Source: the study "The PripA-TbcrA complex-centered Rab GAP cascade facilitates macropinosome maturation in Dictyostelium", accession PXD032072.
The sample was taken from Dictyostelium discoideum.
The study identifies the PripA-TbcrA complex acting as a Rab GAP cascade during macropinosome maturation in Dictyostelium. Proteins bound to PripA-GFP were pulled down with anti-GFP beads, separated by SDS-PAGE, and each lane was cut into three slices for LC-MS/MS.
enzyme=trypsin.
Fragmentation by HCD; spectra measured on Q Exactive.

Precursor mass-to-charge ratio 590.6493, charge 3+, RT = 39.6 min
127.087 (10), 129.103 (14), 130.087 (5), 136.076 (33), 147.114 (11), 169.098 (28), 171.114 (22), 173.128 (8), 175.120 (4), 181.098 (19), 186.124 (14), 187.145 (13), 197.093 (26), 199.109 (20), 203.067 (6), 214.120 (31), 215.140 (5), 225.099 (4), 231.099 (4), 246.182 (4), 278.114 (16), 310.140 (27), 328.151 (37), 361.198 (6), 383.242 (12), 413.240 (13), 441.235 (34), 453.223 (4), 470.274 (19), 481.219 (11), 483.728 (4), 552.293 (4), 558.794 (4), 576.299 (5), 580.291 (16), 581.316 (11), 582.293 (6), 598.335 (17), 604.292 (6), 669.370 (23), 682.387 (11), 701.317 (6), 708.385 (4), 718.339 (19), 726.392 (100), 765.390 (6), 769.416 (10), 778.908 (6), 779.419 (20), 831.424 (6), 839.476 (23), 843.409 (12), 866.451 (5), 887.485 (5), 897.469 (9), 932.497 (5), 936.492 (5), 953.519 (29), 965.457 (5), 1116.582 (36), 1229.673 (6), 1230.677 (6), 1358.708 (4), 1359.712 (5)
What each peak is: 147.114 [y(1) +K], 246.182 [y(2) +V], 383.242 [y(3) +H], 470.274 [y(4) +S], 598.335 [y(5) +Q], 669.370 [y(6) +A], 726.392 [y(7) +G], 839.476 [y(8) +L], 953.519 [y(9) +N], 1116.582 [y(10) +Y], 558.794 [y(10)++], 1229.673 [y(11) +I], 1358.708 [y(12) +E], 778.908 [y(14)++ +PT], 214.120 [b(2) +VN], 129.103 [y(1)-H2O], 130.087 [y(1)-NH3], 708.385 [y(7)-H2O], 936.492 [y(9)-NH3], 197.093 [b(2)-NH3], 186.124 [a(2)], 171.114 [LG internal], 181.098 [PT-H2O internal], 199.109 [PT internal], 225.099 [SH internal], 231.099 [TE internal], 278.114 [YN internal], 310.140 [PTE-H2O internal], 328.151 [PTE internal], 441.235 [PTEI internal], 718.339 [PTEIYN internal], 136.076 [imm Y], 1230.677 [y(11) isotope], 1359.712 [y(12) isotope]
Possible identities:
1) VNPTEIYNLGAQSHVK 0.99
Mods: none
Formula: C78H124N22O25
Theoretical neutral mass: 1768.9108 Da
Error: +8.6 ppm
Share of listed intensity explained: 71%
Bond coverage: 13 of 15
Protein match: GDP-mannose 4,6 dehydratase (gmd, Q1ZXF7)
Position in protein: 83-98
Organism: Dictyostelium discoideum
Observed mass: 1768.926 Da